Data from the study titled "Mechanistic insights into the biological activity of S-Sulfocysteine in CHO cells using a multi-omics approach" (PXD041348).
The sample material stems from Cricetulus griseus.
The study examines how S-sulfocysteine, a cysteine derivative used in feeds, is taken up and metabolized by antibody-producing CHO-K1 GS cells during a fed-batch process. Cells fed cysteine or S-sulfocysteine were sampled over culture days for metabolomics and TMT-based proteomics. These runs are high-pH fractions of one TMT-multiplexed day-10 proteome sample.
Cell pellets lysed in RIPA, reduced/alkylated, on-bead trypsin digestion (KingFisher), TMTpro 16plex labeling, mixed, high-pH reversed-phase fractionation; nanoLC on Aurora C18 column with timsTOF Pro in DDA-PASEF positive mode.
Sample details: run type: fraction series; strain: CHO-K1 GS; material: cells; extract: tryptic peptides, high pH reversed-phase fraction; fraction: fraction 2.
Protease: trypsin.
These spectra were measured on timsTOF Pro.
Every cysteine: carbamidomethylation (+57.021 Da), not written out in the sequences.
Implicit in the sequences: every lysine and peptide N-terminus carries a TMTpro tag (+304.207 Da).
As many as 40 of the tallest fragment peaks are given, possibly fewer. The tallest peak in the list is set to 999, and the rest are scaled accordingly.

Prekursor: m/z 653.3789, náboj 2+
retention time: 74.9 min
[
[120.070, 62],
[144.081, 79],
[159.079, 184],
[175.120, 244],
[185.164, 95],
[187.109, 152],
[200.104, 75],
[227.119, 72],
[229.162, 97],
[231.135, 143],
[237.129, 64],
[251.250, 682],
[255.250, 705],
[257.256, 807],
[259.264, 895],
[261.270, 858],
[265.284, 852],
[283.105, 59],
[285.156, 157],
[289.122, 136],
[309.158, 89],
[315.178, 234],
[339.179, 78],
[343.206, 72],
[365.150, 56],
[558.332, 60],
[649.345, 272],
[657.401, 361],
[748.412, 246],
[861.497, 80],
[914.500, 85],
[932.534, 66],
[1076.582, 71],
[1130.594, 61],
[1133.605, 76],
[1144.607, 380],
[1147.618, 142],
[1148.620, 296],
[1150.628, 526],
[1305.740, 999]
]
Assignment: SAADVIAQAR
Estimated confidence: high, 90%
Error: +4.5 ppm; Matched intensity: 23%; Cleavages seen: 6 of 9; Species: Cricetulus griseus; Observed mass: 1304.743 Da; Stretches of unproven order: A2-D4, Q8-A9
Identified fragments: {"y1": 175.12, "y5": 558.33, "y6": 657.40, "y9": 914.50, "b4": 649.35, "b5": 748.41, "b6": 861.50, "b7": 932.53, "precursor": 1305.74}